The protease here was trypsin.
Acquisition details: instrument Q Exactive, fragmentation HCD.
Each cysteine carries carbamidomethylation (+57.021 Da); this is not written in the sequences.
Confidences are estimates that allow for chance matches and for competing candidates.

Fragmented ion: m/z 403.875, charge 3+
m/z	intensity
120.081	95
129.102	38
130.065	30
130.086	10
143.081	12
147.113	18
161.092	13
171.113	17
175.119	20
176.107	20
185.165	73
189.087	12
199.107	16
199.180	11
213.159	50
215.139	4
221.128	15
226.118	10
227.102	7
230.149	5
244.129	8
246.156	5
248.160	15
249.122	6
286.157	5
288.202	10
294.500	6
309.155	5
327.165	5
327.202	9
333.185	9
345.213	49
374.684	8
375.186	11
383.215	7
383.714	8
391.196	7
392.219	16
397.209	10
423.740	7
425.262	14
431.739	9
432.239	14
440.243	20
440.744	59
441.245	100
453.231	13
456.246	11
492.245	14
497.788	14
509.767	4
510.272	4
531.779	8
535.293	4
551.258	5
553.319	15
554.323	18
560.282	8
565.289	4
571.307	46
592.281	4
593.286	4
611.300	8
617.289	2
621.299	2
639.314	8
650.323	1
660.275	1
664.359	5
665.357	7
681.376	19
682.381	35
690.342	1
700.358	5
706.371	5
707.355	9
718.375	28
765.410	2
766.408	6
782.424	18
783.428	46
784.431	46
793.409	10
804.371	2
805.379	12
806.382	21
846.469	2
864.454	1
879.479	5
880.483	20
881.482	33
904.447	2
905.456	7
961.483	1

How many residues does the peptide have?
It has 10 residues.

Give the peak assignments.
[(147.11, "y1 +K"), (248.16, "y2 +T"), (345.21, "y3 +P"), (571.31, "y5 +PE"), (286.16, "y5++"), (718.38, "y6 +F"), (846.47, "y7 +K"), (423.74, "y7++"), (531.78, "y9++ +TD"), (249.12, "b2 +FT"), (492.25, "b4 +DK"), (639.31, "b5 +F"), (129.10, "y1-H2O"), (130.09, "y1-NH3"), (230.15, "y2-H2O"), (327.20, "y3-H2O"), (456.25, "y4-H2O"), (700.36, "y6-H2O"), (621.30, "b5-H2O"), (221.13, "a2"), (391.20, "DKF internal"), (120.08, "immonium F")]

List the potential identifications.
FTDKFPEPTK (prob. 99%)

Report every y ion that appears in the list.
y1, y2, y3, y5, y6, y7 and y9.

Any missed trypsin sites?
Missed after K4; count 1.